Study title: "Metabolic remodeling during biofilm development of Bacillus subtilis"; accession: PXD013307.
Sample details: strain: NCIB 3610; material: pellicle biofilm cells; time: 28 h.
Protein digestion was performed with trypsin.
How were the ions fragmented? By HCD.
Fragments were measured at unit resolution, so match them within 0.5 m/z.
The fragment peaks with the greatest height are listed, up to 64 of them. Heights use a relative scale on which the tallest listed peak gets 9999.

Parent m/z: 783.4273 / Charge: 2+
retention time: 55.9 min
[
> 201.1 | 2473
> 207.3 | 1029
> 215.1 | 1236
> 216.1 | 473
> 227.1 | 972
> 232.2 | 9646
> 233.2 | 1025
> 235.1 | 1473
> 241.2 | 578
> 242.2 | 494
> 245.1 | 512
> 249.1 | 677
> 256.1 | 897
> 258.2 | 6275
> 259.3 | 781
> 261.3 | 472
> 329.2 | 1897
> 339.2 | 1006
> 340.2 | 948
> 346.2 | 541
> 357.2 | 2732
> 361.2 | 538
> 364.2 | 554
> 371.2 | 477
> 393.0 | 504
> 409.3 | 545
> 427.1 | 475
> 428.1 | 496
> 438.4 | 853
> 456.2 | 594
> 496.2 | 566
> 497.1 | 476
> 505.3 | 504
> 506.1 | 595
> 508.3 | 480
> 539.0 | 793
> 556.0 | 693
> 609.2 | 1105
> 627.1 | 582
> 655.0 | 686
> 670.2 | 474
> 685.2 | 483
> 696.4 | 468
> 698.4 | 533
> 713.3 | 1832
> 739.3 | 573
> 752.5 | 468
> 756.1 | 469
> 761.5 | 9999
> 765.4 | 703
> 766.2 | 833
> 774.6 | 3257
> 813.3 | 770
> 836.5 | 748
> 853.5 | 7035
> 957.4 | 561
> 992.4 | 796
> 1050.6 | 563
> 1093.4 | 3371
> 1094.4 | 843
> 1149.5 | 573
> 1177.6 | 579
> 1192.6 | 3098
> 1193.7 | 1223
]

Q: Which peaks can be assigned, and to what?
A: 232.2 = y(2), 361.2 = y(3), 508.3 = y(4), 609.2 = y(5), 853.5 = y(7), 505.3 = y(8)(2+), 556.0 = y(9)(2+), 655.0 = y(11)(2+), 201.1 = b(2), 258.2 = b(3), 357.2 = b(4), 456.2 = b(5), 713.3 = b(7), 957.4 = b(9), 215.1 = y(2)-NH3, 739.3 = y(6)-NH3, 836.5 = y(7)-NH3, 1192.6 = y(10)-NH3, 339.2 = b(4)-H2O, 438.4 = b(5)-H2O, 696.4 = b(7)-NH3, 329.2 = a(4), 774.6 = precursor-H2O(2+), 1193.7 = y(10)-NH3 13C

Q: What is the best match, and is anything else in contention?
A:
* TVGVVTRPFTFEGR	99%

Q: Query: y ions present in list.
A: y2, y3, y4, y5, y7, y8, y9 and y11.